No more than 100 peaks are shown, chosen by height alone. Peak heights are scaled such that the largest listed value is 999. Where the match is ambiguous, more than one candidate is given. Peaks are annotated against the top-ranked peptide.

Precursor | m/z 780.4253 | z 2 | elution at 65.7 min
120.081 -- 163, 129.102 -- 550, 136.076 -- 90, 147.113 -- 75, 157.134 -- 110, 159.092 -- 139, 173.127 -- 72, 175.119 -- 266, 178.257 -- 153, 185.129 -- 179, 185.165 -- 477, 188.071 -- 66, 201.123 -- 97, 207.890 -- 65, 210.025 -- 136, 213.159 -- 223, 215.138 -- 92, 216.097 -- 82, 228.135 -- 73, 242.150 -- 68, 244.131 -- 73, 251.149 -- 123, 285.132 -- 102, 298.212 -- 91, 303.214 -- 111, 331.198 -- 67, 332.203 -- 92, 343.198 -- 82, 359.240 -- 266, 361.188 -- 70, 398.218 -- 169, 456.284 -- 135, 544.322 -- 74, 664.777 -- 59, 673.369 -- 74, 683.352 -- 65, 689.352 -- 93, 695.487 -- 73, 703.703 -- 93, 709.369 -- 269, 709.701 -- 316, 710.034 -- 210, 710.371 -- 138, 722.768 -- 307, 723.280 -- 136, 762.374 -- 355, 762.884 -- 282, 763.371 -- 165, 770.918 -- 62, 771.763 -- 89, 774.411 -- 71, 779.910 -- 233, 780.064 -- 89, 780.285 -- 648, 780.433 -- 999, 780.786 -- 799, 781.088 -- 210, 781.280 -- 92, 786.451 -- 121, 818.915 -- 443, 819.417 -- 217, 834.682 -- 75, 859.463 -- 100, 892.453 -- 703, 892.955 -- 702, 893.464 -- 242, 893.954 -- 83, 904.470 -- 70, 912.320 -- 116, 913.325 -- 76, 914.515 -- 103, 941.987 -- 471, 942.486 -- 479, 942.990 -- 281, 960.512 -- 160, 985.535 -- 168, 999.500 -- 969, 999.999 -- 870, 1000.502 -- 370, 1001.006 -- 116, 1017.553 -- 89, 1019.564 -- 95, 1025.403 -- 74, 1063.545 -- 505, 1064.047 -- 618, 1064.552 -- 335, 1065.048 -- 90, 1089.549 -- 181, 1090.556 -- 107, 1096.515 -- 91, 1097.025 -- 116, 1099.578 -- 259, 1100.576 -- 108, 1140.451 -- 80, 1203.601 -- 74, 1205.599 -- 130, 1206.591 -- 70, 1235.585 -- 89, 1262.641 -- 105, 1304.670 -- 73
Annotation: y1 (175.119) | y5 (544.322) | y6 (673.369) | y7 (786.451) | y8 (914.515) | y9 (985.535) | y10 (1099.578) | y11 (1262.641) | b2 (185.129) | b3 (298.212) | b7 (774.411) | b9-17 (999.500) | a2 (157.134) | prec(2+) (780.433) | imm Y (136.076) | b9-17 M+1 (1000.502) | y10 M+1 (1100.576)
First choice: ALLYNAQLEALQGR
Assignment confidence: highly likely
PTMs: none; Error: -6.9 ppm; Intensity explained: 20%; From protein: Peroxisomal ATPase PEX1 (Pex1, Q5BL07); Position in protein: 1050-1063; Protein's organism: Mus musculus; Precursor neutral mass: 1558.836 Da; Order not shown by the fragments: A1-L2, A10-G13

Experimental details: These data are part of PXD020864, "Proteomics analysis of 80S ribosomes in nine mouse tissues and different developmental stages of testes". The analysed material came from Mus musculus. Recorded for this sample: material: kidney; time: adult; extract: 80S ribosome (monosome) proteins. The digesting enzyme was trypsin. Fragmentation by HCD; spectra measured on Orbitrap Fusion Lumos.